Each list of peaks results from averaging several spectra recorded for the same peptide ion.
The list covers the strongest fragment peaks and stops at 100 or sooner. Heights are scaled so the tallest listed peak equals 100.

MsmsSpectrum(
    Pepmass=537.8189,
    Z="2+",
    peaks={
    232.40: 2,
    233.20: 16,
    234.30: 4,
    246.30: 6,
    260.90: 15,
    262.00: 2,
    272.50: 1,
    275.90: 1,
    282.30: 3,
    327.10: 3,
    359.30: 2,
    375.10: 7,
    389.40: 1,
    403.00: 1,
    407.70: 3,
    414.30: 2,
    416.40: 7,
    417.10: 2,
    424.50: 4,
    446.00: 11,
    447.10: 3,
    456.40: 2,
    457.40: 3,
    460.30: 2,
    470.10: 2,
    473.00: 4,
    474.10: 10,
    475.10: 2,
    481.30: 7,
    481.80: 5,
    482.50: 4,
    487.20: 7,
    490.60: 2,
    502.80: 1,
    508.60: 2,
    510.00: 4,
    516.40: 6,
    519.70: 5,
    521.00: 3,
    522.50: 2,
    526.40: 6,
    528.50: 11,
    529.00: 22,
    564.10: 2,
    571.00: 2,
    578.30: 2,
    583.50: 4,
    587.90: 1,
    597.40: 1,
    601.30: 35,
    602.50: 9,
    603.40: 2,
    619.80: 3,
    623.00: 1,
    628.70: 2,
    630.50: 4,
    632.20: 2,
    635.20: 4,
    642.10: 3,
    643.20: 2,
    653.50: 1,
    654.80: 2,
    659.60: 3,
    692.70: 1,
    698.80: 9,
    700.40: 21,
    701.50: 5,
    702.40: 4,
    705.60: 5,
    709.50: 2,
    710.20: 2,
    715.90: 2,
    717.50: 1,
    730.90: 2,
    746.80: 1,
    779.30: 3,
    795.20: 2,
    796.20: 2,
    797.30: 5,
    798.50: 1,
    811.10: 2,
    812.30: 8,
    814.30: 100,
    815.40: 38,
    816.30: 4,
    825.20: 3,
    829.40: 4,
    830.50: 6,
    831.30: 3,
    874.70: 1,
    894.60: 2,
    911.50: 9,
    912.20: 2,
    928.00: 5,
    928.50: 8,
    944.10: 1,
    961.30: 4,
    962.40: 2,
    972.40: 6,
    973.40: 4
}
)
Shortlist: {"LFNVNAGIVK": "99%"}
Modified residues: none | Calculated mass: 1073.6233 Da | Matched intensity: 58% | Backbone bonds with an ion: 8 of 9 | From protein: Malate dehydrogenase (mdh, P61889) | Organism: Escherichia coli | Order not shown by the fragments: L1-F2
Explained peaks: 233.20 [a2], 246.30 [y2], 260.90 [b2], 359.30 [y3], 375.10 [b3], 416.40 [y4], 446.00 [a4], 474.10 [b4], 475.10 [b4 isotope], 487.20 [y5], 529.00 [precursor-H2O++], 601.30 [y6], 700.40 [y7], 701.50 [y7 isotope], 812.30 [b8-NH3], 814.30 [y8], 815.40 [y8 isotope], 829.40 [b8], 911.50 [b9-NH3], 928.50 [b9]

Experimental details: The sample comes from Escherichia coli. Fragmentation method: CID. Fragment masses are of low resolution, good to about 0.5 m/z.